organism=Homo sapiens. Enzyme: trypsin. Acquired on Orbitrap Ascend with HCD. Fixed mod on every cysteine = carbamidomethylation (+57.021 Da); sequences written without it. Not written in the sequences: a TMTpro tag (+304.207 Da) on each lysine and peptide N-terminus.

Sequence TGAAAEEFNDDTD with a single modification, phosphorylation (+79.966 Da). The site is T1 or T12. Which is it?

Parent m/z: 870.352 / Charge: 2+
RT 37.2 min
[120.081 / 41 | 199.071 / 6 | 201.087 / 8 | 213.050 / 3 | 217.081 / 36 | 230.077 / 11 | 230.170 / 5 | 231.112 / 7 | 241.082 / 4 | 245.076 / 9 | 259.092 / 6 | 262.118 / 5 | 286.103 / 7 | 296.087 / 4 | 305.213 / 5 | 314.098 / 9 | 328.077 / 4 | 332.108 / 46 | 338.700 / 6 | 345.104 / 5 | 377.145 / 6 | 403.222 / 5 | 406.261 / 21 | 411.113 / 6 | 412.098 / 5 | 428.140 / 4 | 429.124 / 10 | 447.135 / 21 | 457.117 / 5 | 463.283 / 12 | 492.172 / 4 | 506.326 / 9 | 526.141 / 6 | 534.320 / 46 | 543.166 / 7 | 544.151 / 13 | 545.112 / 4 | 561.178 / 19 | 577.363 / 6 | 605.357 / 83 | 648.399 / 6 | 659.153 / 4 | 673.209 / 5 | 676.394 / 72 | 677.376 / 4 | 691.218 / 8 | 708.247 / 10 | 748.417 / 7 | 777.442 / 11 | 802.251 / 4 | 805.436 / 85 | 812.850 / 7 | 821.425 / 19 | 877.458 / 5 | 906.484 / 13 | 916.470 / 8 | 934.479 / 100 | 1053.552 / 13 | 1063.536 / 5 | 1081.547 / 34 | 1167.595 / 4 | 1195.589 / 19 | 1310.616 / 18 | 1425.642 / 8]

The modification is assigned to T12: TGAAAEEFNDDT(+79.97)D. What is seen for b4 at 605.357, b6 at 805.436 and b7 at 934.479 fits T12 and does not fit T1.

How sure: 99%
Peak annotations: 934.479 b7, 805.436 b6, 605.357 b4, 676.394 b5, 332.108 y3-H3PO4, 534.320 b3, 120.081 imm(F), 217.081 y2-H3PO4, 1081.547 b8, 447.135 y4-H3PO4, 406.261 b1, 561.178 y5-H3PO4, 1195.589 b9, 1310.616 b10, 906.484 a7, 1053.552 a8, 463.283 b2, 777.442 a6, 230.077 internal ND, 708.247 y6-H3PO4, 506.326 a3, 1425.642 b11, 201.087 internal AE, 916.470 b7-H2O, 259.092 internal EE, 577.363 a4, 377.145 internal FND, 648.399 a5, 262.118 internal FN, 345.104 internal NDD, 1063.536 b8-H2O, 305.213 tag ion, 492.172 internal FNDD, 545.112 y4, 659.153 y5, 241.082 internal EE-H2O, 1167.595 a9